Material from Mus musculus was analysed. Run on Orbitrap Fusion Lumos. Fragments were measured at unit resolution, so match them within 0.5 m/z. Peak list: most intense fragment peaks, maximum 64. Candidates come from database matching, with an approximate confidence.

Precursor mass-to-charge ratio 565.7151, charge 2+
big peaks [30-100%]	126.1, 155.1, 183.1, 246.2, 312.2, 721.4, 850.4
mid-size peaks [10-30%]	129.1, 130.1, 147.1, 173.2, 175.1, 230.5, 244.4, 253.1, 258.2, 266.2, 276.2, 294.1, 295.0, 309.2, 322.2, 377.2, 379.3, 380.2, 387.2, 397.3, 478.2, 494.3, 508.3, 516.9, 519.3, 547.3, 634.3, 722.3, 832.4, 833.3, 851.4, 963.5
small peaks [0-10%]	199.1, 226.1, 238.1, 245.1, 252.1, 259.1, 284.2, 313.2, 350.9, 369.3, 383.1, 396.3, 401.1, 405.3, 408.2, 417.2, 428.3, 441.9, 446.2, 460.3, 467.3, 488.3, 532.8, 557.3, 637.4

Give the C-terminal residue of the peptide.
It is lysine (K).

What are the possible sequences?
S[+79.9663]LESDNEEK
Estimated confidence: 99%

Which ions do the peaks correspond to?
m/z 147.1: y1
m/z 276.2: y2
m/z 405.3: y3
m/z 519.3: y4
m/z 634.3: y5
m/z 721.4: y6
m/z 850.4: y7
m/z 963.5: y8
m/z 258.2: y2-18
m/z 832.4: y7-18
m/z 183.1: b2-98
m/z 312.2: b3-98
m/z 253.1: a2
m/z 516.9: prec-98(2+)
m/z 722.3: y6+i
m/z 833.3: y7-18+i
m/z 851.4: y7+i